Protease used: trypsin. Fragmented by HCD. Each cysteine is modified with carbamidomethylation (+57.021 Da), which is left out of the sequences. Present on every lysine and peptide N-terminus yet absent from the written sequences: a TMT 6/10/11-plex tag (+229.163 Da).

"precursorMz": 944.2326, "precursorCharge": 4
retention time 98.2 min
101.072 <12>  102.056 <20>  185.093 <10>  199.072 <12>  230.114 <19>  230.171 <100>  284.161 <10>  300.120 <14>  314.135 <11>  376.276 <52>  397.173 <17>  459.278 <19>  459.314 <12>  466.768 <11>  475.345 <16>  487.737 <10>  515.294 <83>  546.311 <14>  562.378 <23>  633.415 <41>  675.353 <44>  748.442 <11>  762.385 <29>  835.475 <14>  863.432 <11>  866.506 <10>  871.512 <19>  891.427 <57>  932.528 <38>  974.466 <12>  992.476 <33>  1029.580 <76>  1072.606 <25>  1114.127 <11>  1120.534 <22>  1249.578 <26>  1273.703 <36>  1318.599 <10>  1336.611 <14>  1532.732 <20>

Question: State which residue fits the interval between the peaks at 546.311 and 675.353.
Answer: Gap 129.042: glutamate (E), residue mass 129.043.

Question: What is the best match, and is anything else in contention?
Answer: TQSESETQESLT(ph)PSEVTKPFPPSDASVK (very high)

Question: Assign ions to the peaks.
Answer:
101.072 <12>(Q immonium)  102.056 <20>(E immonium)  185.093 <10>(int(PS))  199.072 <12>(none)  230.114 <19>(int(TQ))  230.171 <100>(intact tag)  284.161 <10>(none)  300.120 <14>(int(PSD))  314.135 <11>(int(PSE))  376.276 <52>(y1)  397.173 <17>(int(PPSD))  459.278 <19>(b2)  459.314 <12>(int(TK))  466.768 <11>(y7^2+)  475.345 <16>(y2)  487.737 <10>(none)  515.294 <83>(y8^2+)  546.311 <14>(b3)  562.378 <23>(y3)  633.415 <41>(y4)  675.353 <44>(b4)  748.442 <11>(y5)  762.385 <29>(b5)  835.475 <14>(y6)  863.432 <11>(a6)  866.506 <10>(y12^2+)  871.512 <19>(int(PSEVTK))  891.427 <57>(b6)  932.528 <38>(y7)  974.466 <12>(b7-18)  992.476 <33>(b7)  1029.580 <76>(y8)  1072.606 <25>(y16^2+)  1114.127 <11>(y17-98^2+)  1120.534 <22>(b8)  1249.578 <26>(b9)  1273.703 <36>(y10)  1318.599 <10>(b10-18)  1336.611 <14>(b10)  1532.732 <20>(b12-98)

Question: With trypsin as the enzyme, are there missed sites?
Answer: The peptide contains none.